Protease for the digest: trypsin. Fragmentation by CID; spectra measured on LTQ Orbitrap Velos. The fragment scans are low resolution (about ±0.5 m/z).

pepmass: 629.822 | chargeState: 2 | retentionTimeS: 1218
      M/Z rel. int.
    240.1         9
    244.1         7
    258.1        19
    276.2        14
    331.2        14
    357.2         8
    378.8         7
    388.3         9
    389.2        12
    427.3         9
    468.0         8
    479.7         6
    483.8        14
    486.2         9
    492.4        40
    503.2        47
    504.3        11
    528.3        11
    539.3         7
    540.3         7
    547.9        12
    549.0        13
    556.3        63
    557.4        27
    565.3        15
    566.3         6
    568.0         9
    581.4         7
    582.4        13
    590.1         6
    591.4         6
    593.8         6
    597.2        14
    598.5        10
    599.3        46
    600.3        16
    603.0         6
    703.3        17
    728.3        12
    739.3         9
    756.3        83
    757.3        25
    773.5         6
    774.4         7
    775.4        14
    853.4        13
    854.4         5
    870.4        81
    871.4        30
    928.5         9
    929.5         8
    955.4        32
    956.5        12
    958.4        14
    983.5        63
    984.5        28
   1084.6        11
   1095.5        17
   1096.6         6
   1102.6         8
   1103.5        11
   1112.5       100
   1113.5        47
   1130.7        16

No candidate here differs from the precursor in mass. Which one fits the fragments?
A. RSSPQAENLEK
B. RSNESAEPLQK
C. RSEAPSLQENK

A, that is, RSSPQAENLEK. The b and y ion matches total 15 for A, 8 for B and 3 for C.

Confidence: 99%
Matched peaks: 276.2: y2, 389.2: y3, 503.2: y4, 703.3: y6, 928.5: y8, 1102.6: y10, 244.1: b2, 331.2: b3, 556.3: b5, 756.3: b7, 378.8: b7^2, 870.4: b8, 983.5: b9, 492.4: b9^2, 1112.5: b10, 258.1: y2-18, 486.2: y4-17, 539.3: b5-17, 739.3: b7-17, 853.4: b8-17, 1095.5: b10-17, 528.3: a5, 728.3: a7, 504.3: y4 13C, 557.4: b5 13C, 757.3: b7 13C, 854.4: b8-17 13C, 871.4: b8 13C, 984.5: b9 13C, 1096.6: b10-17 13C, 1113.5: b10 13C